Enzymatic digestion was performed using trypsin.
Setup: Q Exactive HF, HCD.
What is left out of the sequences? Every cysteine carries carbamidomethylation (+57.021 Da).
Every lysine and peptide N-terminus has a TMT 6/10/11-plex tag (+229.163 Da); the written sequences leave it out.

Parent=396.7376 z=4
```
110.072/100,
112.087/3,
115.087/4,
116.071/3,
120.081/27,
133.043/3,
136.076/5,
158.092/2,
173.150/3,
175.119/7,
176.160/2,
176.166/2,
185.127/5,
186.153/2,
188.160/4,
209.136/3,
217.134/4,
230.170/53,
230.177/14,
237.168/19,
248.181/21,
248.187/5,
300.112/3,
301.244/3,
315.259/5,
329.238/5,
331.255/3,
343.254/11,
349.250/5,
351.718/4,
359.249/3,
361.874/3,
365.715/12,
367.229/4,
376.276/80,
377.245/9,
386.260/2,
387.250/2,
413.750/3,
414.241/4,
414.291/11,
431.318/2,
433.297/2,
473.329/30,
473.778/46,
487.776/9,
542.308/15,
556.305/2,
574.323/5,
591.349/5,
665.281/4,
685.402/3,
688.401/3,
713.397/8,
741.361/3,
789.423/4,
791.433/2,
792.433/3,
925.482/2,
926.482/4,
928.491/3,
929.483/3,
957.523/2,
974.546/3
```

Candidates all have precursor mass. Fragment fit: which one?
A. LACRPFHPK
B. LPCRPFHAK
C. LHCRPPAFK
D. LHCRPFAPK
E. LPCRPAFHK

A
b and y ions with a match: 11 for A, 2 for B, 2 for C, 5 for D and 2 for E.

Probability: 0.99
Fragment assignments:
- 376.276: y1
- 473.329: y2
- 237.168: y2(2+)
- 343.254: b1
- 414.291: b2
- 574.323: b3
- 365.715: b4(2+)
- 414.241: b5(2+)
- 974.546: b6
- 487.776: b6(2+)
- 556.305: b7(2+)
- 359.249: y1-NH3
- 713.397: b4-NH3
- 957.523: b6-NH3
- 315.259: a1
- 110.072: immonium H
- 112.087: immonium R-NH3
- 120.081: immonium F
- 133.043: immonium C(cam)
- 230.170: intact tag